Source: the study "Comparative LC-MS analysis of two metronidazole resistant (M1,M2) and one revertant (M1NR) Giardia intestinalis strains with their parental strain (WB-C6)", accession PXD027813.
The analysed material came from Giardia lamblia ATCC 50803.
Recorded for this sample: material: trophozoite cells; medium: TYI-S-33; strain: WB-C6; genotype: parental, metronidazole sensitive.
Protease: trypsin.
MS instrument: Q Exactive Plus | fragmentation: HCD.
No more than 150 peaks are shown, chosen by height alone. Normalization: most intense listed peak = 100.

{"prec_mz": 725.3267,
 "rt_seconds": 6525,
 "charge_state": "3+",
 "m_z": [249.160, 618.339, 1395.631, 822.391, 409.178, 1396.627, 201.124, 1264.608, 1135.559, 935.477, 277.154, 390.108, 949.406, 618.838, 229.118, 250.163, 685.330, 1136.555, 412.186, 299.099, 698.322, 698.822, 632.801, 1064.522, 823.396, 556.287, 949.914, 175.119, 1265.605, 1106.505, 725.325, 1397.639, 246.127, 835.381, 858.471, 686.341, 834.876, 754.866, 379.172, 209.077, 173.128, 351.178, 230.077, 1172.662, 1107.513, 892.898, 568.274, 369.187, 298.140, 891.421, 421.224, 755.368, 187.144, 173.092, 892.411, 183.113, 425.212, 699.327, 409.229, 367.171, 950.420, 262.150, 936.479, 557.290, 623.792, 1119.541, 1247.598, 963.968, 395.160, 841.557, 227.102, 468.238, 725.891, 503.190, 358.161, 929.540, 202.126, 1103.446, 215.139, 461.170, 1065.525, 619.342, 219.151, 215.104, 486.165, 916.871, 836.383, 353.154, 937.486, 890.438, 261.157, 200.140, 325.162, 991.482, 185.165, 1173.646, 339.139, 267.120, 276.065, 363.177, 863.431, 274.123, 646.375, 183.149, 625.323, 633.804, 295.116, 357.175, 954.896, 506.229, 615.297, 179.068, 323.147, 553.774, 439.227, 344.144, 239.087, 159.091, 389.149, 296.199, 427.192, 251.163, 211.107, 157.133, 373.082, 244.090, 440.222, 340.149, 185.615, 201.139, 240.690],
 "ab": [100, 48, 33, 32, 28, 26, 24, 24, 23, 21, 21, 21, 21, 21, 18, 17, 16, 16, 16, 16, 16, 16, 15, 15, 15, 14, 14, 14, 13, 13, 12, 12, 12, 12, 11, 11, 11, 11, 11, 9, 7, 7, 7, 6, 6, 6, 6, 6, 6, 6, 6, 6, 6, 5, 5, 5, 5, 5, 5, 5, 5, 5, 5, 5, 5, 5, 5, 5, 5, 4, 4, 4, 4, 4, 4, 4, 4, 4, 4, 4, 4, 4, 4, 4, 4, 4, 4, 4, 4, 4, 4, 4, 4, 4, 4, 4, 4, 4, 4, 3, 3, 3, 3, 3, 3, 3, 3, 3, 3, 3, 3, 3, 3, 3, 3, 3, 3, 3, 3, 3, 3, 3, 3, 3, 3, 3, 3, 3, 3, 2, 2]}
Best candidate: YLNDC[+57.0215]IMEAELHEFFSR
ID confidence: very high, 99%
Elemental formula: C96H140N24O30S2; Precursor error: -1.2 ppm; Species: Giardia intestinalis; Neutral mass: 2172.958 Da; Order not shown by the fragments: Y1-L2, N3-D4
Fragment assignments:
249.160 a(2)
1395.631 y(11)
822.391 y(6)
1396.627 y(11) isotope
1264.608 y(10)
1135.559 y(9)
935.477 y(7)
277.154 b(2)
390.108 int. NDC[+57.0215]
949.406 y(15)++
250.163 a(2) isotope
685.330 y(5)
1136.555 y(9) isotope
698.322 y(11)++
698.822 y(11)++ isotope
632.801 y(10)++
1064.522 y(8)
823.396 y(6) isotope
556.287 y(4)
949.914 y(15)++ isotope
175.119 y(1)
1265.605 y(10) isotope
725.325 parent+++
1397.639 y(11) 2nd isotope
246.127 int. C[+57.0215]I-CO
835.381 y(13)++ isotope
834.876 y(13)++
754.866 y(12)++
230.077 int. ND
568.274 y(9)++
755.368 y(12)++ isotope
699.327 y(11)++ 2nd isotope
950.420 y(15)++ 2nd isotope
262.150 y(2)
936.479 y(7) isotope
557.290 y(4) isotope
623.792 y(10)-H2O++
468.238 y(7)++
503.190 int. LNDC[+57.0215]
461.170 int. MEAE
1065.525 y(8) isotope
937.486 y(7) 2nd isotope
276.065 int. DC[+57.0215]
274.123 int. C[+57.0215]I
506.229 b(4)
389.149 int. DC[+57.0215]I